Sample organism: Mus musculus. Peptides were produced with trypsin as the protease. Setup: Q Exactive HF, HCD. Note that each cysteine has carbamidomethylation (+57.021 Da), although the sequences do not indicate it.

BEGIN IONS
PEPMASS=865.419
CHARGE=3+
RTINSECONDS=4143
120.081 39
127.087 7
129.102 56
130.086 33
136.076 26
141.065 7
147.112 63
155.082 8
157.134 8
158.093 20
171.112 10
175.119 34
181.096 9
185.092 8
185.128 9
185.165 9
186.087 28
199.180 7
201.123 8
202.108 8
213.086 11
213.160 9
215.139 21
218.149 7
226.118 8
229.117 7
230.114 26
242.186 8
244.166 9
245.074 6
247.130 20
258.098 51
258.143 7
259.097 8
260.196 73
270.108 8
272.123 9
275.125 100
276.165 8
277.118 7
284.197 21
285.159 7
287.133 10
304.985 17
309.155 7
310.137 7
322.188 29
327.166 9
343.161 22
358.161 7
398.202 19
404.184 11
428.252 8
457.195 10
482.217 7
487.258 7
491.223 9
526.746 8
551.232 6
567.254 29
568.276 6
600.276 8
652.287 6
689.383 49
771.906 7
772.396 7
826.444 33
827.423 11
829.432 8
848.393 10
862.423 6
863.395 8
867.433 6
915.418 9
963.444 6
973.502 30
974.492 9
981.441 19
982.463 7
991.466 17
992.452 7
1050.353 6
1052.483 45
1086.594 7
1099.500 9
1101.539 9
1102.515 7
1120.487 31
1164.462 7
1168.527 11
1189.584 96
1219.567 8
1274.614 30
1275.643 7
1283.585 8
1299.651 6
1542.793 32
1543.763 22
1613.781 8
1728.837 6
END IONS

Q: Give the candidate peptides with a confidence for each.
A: HHFETLTDAPTEELFHGSLGDIK
Match confidence: secure

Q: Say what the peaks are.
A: 120.081 Imm-F | 129.102 y1-H2O | 130.086 y1-NH3 | 147.112 y1 | 242.186 y2-H2O | 247.130 a2 | 258.143 int(GSL) | 260.196 y2 | 275.125 b2 | 404.184 b3-H2O | 457.195 int(PTEE) | 482.217 b8-H2O++ | 487.258 y9++ | 491.223 b8++ | 526.746 b9++ | 551.232 b4 | 652.287 b5 | 689.383 y7 | 771.906 y14++ | 826.444 y8 | 848.393 b7-H2O | 963.444 b8-H2O | 973.502 y9 | 981.441 b8 | 1052.483 b9 | 1086.594 y10 | 1542.793 y14 | 1728.837 y16